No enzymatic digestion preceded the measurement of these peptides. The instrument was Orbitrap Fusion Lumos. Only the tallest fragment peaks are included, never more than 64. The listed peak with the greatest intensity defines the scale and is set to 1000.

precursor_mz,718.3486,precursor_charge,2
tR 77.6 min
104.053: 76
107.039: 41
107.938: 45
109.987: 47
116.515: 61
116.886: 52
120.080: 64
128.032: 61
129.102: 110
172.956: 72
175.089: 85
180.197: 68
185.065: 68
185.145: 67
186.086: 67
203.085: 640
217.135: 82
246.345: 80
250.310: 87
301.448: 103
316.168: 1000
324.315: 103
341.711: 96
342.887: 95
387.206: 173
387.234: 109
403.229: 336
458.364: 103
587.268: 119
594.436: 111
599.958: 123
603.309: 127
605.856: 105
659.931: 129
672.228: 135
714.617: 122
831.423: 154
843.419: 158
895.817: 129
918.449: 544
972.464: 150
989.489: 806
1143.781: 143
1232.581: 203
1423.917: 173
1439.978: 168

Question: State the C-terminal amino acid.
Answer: G, glycine.

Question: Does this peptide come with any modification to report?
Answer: No modifications to list.

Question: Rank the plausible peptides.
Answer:
1. MALMASLDAEKAQG, 0.99

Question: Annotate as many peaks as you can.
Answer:
y4	403.23
y6	603.31
y8	831.42
y9	918.45
y10	989.49
b2	203.09
b3	316.17
y2-H2O	186.09
y10-NH3	972.46
b6-H2O	587.27
a2	175.09
internal ALMA	387.21
imm. M	104.05

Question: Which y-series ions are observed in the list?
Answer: y4, y6, y8, y9 and y10.

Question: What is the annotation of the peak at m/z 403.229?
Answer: Ion y4 is the peak at m/z 403.229: the last 4 residues (KAQG), charge 1+.